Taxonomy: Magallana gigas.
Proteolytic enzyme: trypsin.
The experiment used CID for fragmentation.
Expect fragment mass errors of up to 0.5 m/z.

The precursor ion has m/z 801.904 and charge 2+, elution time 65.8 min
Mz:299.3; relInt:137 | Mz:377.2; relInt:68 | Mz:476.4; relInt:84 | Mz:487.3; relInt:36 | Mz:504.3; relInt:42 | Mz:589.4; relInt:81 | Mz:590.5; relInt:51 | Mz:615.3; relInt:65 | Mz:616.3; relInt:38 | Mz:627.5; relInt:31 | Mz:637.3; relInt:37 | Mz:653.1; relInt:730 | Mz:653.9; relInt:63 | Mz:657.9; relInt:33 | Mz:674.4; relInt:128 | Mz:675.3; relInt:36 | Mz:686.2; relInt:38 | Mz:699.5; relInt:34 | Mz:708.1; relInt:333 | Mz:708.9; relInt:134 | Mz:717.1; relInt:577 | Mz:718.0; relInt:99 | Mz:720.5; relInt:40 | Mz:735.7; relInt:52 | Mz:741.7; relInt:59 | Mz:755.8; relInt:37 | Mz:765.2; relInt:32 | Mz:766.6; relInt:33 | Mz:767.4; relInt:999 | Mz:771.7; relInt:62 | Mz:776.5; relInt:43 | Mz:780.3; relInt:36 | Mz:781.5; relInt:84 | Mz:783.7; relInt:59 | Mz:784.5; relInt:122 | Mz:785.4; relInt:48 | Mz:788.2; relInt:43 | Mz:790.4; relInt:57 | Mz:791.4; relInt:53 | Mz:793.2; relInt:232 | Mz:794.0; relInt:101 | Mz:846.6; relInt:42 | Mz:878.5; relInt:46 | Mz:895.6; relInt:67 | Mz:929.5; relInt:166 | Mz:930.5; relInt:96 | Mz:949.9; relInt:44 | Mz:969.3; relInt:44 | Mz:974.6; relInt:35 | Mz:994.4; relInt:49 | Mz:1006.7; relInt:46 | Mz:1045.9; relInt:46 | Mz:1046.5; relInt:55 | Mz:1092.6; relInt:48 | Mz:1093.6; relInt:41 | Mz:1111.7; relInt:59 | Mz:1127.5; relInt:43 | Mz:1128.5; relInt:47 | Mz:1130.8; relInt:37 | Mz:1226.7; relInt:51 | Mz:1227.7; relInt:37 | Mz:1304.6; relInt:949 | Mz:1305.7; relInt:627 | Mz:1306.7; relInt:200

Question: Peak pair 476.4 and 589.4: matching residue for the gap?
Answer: It works out to 113.0, which fits leucine or isoleucine (L/I) (residue mass 113.1).

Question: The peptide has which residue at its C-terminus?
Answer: Lysine, written K.

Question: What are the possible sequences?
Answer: AVQPDYQPDIVTEK
ID confidence: 99%

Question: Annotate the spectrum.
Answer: {"b3": 299.3, "y3": 377.2, "y4": 476.4, "y5": 589.4, "y11^2": 653.1, "b6": 674.4, "b6+i": 675.3, "y12-H2O^2": 708.1, "y12^2": 717.1, "y13^2": 766.6, "b7-H2O or y7-NH3": 784.5, "parent-H2O^2": 793.2, "y8": 929.5, "y8+i": 930.5, "y9": 1092.6, "y9+i": 1093.6, "b10": 1127.5, "b11": 1226.7, "b11+i": 1227.7, "y11": 1304.6, "y11+i": 1305.7}

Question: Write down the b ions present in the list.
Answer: b3, b6, b10 and b11.

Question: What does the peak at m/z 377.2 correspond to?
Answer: The ion observed at m/z 377.2 is y3. It represents the last 3 residues (TEK), charge 1+.

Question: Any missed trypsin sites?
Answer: The peptide contains none.

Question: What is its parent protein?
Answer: Beta-ureidopropionase (CGI_10008470, K1PD48), residues 362 to 375.